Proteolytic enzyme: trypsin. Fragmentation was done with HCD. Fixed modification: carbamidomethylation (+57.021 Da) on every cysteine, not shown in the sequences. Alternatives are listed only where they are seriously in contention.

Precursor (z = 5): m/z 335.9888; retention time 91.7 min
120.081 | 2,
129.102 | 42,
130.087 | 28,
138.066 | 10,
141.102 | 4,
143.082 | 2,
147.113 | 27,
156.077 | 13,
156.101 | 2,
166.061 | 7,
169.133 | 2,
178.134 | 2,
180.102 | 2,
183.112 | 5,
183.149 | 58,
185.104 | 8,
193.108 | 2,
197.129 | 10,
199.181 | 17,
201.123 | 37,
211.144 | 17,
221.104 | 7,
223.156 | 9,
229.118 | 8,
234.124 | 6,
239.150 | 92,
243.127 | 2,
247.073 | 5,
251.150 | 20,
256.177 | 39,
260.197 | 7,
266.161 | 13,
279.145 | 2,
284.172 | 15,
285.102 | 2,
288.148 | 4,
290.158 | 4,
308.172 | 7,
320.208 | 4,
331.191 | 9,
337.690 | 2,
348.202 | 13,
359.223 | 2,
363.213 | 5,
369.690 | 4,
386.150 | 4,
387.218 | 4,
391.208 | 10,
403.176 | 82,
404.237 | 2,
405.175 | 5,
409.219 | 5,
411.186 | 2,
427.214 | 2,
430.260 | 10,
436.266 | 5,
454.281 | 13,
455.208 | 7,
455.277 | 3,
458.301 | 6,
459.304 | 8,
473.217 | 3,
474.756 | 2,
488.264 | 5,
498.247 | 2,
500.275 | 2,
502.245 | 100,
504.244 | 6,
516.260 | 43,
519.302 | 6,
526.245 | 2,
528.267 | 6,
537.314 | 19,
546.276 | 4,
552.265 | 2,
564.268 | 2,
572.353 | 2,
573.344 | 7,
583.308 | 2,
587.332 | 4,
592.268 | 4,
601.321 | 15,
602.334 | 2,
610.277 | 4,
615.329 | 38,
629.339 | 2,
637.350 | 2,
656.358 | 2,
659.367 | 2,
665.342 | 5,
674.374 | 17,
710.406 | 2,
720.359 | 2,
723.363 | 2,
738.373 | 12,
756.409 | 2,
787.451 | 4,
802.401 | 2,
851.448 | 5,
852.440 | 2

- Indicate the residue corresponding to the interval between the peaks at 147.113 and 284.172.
  A residue mass of 137.059, that of histidine (H), matches the observed gap of 137.059.

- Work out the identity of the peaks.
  {"147.113": "y1", "284.172": "y2", "454.281": "y4", "738.373": "y6", "369.690": "y6^2+", "474.756": "y8^2+", "256.177": "b2", "387.218": "b3", "502.245": "b4", "615.329": "b5", "308.172": "b5^2+", "129.102": "y1-18", "130.087": "y1-17", "266.161": "y2-18", "436.266": "y4-18", "537.314": "y5-64", "674.374": "y6-64", "337.690": "y6-64^2+", "239.150": "b2-17", "120.081": "b2-17^2+", "710.406": "b6-18", "756.409": "b13-18^2+", "359.223": "a3", "587.332": "a5", "348.202": "int(PLH)", "403.176": "int(RMD)", "455.208": "int(LHM(ox)G)", "516.260": "int(RMDL)", "665.342": "int(PLHM(ox)GL)"}

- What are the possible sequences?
  VRMDLLPLHM(ox)GLHK
How sure: 99%

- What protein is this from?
  Protein-glutamine gamma-glutamyltransferase 2 (TGM2, P21980), residues 650 to 663.

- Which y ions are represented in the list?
  y1, y2, y4, y6 and y8.